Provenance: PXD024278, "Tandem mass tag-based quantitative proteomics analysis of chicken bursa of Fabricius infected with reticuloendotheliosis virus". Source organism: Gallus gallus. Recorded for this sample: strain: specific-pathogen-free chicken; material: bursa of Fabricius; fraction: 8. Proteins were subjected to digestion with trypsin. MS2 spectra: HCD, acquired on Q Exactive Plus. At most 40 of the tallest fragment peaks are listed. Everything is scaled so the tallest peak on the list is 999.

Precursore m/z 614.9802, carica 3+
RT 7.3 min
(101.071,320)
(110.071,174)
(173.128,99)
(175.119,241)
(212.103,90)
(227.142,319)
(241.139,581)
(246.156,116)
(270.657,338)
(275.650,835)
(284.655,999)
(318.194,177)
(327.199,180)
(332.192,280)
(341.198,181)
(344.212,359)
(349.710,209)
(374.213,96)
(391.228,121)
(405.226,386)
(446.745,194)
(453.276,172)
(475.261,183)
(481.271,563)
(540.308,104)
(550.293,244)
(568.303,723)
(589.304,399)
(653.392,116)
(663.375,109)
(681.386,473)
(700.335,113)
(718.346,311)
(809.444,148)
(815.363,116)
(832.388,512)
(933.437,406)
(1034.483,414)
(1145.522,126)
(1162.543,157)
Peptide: (+229.16)-NHSLQTTNENTQAR
P(correct): 99%
Competing matches: none
PTMs: a TMT 6/10/11-plex tag on the N-terminus
Monoisotopic mass: 1841.9183 Da
Precursor mass error: +0.3 ppm
Share of listed intensity explained: 87%
Bond coverage: 13 of 13
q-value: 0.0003
Protein's organism: Gallus gallus
Neutral mass: 1841.919 Da
Order not fixed by the main ion series: none
Fragment matches:
(101.071,320) <imm(Q)>
(110.071,174) <imm(H)>
(173.128,99) <unknown>
(175.119,241) <y1>
(212.103,90) <unknown>
(227.142,319) <unknown>
(241.139,581) <b2++>
(246.156,116) <y2>
(270.657,338) <unknown>
(275.650,835) <b3-H2O++>
(284.655,999) <b3++>
(318.194,177) <unknown>
(327.199,180) <unknown>
(332.192,280) <b4-H2O++>
(341.198,181) <b4++>
(344.212,359) <b1>
(349.710,209) <unknown>
(374.213,96) <y3>
(391.228,121) <unknown>
(405.226,386) <b5++>
(446.745,194) <b6-H2O++>
(453.276,172) <a2>
(475.261,183) <y4>
(481.271,563) <b2>
(540.308,104) <a3>
(550.293,244) <b3-H2O>
(568.303,723) <b3>
(589.304,399) <y5>
(653.392,116) <a4>
(663.375,109) <b4-H2O>
(681.386,473) <b4>
(700.335,113) <y6-H2O>
(718.346,311) <y6>
(809.444,148) <b5>
(815.363,116) <y7-NH3>
(832.388,512) <y7>
(933.437,406) <y8>
(1034.483,414) <y9>
(1145.522,126) <y10-NH3>
(1162.543,157) <y10>